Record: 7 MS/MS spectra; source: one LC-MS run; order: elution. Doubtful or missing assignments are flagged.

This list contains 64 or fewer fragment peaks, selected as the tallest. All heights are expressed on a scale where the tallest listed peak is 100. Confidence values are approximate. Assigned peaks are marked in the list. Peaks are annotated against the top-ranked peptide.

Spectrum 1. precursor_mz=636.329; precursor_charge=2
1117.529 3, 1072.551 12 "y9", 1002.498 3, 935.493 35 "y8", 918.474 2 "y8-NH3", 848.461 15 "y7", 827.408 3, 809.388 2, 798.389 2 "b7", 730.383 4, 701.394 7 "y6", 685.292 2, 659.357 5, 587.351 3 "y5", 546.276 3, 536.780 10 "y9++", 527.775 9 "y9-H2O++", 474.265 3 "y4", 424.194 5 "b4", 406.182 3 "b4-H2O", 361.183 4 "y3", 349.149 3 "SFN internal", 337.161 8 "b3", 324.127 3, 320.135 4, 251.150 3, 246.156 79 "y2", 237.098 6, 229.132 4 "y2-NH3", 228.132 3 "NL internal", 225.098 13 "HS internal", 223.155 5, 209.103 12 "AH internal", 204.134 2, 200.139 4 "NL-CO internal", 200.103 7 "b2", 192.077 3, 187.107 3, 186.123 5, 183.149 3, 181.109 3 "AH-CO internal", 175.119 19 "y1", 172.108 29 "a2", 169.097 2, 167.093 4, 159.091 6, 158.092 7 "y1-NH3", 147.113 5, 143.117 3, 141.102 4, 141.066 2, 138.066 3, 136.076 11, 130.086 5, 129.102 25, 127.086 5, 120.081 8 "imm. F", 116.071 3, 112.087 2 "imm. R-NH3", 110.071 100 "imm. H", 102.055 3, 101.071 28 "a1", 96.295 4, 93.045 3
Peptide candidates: {"[Carbamidomethyl]-AAHSFNLLDAR": "likely"}
Neutral mass: 1270.643 Da

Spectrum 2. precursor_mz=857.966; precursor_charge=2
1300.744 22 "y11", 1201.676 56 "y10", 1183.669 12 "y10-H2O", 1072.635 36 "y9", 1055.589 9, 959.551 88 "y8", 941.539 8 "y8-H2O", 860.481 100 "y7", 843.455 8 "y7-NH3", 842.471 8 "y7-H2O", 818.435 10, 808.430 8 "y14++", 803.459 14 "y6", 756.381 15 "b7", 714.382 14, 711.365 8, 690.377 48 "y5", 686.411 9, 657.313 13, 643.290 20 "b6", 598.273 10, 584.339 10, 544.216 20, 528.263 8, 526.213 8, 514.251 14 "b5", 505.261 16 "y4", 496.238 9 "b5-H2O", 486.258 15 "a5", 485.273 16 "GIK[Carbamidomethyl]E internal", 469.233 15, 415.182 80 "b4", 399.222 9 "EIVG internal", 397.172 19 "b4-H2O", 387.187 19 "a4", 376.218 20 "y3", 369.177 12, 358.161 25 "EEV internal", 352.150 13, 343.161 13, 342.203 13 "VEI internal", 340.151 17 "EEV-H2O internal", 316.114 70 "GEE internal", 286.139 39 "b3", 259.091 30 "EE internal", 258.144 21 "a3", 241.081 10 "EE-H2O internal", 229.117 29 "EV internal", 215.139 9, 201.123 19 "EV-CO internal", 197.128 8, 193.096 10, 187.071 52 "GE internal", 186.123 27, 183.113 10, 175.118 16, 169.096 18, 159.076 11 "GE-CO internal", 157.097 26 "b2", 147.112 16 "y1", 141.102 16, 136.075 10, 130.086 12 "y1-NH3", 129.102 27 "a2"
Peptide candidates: {"VGEEVEIVGIK[Carbamidomethyl]ETQK": "likely"}
Neutral mass: 1713.917 Da

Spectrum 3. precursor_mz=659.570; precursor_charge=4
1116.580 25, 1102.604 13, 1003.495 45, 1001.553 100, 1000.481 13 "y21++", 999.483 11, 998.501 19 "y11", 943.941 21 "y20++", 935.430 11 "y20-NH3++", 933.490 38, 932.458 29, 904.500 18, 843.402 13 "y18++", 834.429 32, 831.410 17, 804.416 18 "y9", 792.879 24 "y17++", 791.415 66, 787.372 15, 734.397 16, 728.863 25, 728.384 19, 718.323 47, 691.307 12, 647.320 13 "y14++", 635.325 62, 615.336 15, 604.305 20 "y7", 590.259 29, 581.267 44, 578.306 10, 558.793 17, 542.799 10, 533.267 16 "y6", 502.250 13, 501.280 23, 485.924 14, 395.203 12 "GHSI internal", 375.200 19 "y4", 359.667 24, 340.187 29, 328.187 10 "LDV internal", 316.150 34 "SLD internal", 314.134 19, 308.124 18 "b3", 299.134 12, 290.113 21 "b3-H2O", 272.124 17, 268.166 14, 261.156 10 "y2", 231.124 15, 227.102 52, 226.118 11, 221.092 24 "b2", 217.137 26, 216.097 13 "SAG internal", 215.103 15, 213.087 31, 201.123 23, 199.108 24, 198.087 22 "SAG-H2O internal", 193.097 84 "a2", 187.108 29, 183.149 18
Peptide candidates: {"GYSLDVLSNTGAYASHGHSIASAGGNK isolated at M+1": "near certain"}
Matched intensity: 28% | Organism: Escherichia coli | Neutral mass: 2634.251 Da (M+1 peak) | Order not shown by the fragments: G1-Y2, L4-V6, S8-N9, G11-Y13, A14-H16, G17-H18, S19-I20, S22-A23, N26-K27

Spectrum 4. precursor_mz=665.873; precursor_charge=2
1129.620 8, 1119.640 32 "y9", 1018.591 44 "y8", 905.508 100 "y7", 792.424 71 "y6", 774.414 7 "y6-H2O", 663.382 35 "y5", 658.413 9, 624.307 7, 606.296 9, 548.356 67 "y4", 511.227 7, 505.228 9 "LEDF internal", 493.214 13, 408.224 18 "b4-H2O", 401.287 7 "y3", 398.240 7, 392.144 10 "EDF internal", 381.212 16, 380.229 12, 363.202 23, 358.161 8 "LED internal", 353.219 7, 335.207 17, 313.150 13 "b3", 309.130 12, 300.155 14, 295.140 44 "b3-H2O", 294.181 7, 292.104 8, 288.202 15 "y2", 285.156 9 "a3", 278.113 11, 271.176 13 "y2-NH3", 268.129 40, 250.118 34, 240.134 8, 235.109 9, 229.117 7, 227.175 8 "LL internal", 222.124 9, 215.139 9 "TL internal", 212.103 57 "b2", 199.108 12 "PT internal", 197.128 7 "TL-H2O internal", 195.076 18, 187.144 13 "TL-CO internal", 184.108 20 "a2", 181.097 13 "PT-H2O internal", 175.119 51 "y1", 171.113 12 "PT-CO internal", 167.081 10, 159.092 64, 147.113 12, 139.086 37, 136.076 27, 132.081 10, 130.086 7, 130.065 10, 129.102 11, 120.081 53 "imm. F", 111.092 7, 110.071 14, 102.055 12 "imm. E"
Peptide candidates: {"[Carbamidomethyl]-GPTLLEDFILR": "likely"}
Neutral mass: 1329.731 Da

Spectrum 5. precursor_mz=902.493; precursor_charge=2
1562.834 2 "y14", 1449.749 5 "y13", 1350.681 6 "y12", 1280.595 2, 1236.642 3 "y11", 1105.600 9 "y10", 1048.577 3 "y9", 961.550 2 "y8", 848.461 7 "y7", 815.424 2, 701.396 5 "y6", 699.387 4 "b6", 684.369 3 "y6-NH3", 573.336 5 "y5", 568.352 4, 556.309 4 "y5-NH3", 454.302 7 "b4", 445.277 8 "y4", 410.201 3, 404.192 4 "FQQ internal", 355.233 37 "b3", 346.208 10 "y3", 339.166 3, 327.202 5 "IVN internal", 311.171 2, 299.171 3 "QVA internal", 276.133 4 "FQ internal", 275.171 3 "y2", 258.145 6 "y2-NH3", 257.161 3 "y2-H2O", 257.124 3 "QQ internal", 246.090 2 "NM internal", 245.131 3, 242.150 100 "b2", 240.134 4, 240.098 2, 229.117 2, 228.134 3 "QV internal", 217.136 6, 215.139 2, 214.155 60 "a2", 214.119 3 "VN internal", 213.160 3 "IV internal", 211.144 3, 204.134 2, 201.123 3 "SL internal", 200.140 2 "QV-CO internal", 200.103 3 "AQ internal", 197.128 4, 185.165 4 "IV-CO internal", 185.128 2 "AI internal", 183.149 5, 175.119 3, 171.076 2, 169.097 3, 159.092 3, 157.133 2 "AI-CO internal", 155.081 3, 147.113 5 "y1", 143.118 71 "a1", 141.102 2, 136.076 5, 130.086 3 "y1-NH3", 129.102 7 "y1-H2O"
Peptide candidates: {"[Carbamidomethyl]-IAIVNMGSLFQQVAQK": "likely"}
Neutral mass: 1802.971 Da

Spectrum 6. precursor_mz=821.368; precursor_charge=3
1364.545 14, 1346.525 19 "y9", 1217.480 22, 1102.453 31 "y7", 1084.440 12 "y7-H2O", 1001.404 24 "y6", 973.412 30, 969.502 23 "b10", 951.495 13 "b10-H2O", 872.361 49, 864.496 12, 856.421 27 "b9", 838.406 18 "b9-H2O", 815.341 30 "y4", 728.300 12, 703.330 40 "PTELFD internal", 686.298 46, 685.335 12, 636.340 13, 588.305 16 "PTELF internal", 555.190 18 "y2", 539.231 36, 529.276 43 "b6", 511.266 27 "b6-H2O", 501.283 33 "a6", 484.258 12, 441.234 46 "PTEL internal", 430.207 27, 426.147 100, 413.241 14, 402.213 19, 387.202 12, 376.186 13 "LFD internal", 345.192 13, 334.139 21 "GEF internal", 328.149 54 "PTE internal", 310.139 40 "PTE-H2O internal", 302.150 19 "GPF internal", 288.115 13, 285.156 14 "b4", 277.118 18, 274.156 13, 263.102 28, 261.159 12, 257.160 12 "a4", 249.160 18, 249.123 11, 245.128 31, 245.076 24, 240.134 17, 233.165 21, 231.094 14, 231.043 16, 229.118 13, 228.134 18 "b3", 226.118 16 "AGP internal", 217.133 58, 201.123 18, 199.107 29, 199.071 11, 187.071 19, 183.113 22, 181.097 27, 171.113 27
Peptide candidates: {"VGAGPFPTELFDETGEFLC[Glutathione]K": "likely"}
Neutral mass: 2461.082 Da

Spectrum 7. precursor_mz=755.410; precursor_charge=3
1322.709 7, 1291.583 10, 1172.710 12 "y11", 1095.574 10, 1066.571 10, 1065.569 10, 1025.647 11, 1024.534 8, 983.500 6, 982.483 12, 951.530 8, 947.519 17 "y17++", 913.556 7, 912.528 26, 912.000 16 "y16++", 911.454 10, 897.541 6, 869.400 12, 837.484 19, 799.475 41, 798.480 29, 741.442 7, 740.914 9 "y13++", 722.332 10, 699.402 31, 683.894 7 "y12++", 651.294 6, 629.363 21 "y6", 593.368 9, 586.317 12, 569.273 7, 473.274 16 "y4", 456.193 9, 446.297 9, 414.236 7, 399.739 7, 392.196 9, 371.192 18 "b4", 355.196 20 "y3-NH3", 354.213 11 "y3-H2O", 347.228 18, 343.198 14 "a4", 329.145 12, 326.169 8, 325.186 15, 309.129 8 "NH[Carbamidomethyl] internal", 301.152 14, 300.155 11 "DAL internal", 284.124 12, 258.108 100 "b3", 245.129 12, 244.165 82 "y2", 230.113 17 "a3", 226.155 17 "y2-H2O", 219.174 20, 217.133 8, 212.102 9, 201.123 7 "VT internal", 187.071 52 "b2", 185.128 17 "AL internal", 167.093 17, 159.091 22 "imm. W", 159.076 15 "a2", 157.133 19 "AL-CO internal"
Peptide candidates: {"ADALAGWVNH[Carbamidomethyl]FLLGLGVTQPK": "likely"}
Neutral mass: 2263.208 Da

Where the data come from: The sample was prepared from Escherichia coli. Digest: trypsin. Spectra were acquired by HCD fragmentation; the instrument was Q Exactive.